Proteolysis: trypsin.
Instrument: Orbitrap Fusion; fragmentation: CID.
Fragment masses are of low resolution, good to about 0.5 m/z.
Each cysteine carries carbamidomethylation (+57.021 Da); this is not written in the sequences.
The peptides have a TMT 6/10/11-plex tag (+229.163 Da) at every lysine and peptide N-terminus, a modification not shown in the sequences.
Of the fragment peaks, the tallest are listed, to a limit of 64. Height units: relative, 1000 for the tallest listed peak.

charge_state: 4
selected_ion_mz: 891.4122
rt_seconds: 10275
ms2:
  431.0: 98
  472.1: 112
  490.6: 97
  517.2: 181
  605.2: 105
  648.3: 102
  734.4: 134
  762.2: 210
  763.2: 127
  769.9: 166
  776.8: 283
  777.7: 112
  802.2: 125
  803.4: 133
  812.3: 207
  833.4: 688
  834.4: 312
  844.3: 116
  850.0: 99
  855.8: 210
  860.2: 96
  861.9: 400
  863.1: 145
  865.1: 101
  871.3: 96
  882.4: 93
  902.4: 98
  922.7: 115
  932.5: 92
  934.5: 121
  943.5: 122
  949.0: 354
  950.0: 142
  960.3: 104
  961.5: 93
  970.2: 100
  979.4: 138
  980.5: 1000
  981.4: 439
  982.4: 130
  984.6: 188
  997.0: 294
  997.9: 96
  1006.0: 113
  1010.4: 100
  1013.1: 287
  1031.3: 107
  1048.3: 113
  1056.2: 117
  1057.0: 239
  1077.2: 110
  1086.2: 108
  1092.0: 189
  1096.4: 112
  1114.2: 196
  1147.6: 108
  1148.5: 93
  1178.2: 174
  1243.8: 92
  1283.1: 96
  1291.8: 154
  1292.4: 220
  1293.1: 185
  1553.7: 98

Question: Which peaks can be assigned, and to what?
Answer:
| m/z | ion |
|---|---|
| 980.5 | b6 |
| 833.4 | b5 or y7 |
| 981.4 | b6 iso1 |
| 949.0 | y18++ |
| 997.0 | b17-H2O++ |
| 1013.1 | y20++ |
| 776.8 | y14++ |
| 762.2 | y6 |
| 812.3 | y15++ |
| 1114.2 | y22++ |
| 984.6 | y19++ |
| 517.2 | y4 |
| 1178.2 | y23++ |
| 734.4 | b4 |
| 763.2 | y6 iso1 |
| 934.5 | y8 |
| 1006.0 | b17++ |
| 605.2 | b3 |
| 648.3 | y5 |
| 1283.1 | y25-H2O++ |
| 1243.8 | y24++ |

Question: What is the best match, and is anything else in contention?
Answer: EFVEVFPMQDSGADGTAPAFDSTTANMNLDR
Posterior probability: 99%

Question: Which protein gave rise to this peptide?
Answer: Inositol 1,4,5-trisphosphate-gated calcium channel ITPR3 (ITPR3, Q14573), residues 997 to 1027.

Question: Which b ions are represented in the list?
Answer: b3, b4, b6 and b17.